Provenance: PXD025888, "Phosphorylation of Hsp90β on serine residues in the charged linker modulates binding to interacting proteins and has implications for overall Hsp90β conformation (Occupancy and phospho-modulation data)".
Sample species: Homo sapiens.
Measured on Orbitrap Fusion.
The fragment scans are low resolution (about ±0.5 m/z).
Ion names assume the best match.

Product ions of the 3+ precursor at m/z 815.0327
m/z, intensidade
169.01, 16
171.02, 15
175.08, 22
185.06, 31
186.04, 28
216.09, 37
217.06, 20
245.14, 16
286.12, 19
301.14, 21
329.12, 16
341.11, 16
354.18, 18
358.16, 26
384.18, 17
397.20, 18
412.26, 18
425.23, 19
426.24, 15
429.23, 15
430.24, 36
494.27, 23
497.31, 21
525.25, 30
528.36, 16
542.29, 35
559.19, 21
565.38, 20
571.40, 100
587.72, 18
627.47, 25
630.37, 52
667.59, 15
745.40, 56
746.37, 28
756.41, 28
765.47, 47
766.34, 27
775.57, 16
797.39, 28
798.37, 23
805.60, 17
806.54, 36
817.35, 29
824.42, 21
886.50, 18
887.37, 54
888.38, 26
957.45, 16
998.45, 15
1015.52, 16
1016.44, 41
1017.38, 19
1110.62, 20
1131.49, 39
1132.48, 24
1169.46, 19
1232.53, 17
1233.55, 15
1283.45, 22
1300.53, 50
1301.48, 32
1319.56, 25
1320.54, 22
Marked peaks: y1 (185.06), y4 2+ (216.09), y2 (286.12), b4-NH3 (341.11), b4 (358.16), y4-H2O (412.26), y4 (430.24), b6-NH3 (525.25), b6 (542.29), y5 (559.19), y6 (630.37), y7 (745.40), y7 13C (746.37), b19-H2O 2+ (805.60), b10 (824.42), y9 (887.37), y9 13C (888.38), y10-H2O or b23-H2O 2+ (998.45), y10 (1016.44), y10 13C (1017.38), y11 (1131.49), y11 13C (1132.48), y12 (1232.53), y12 13C (1233.55), y13 (1319.56), y13 13C (1320.54)
Potential peptides:
#1 NAGDLAPAGGAASASTDEAADAESGTR[Label:13C(6)15N(4)] - 99%
Modified residues: a heavy SILAC label on R27 | Theoretical neutral mass: 2442.0770 Da | Mass error: -0.3 ppm | Explained intensity: 45% | Organism: Homo sapiens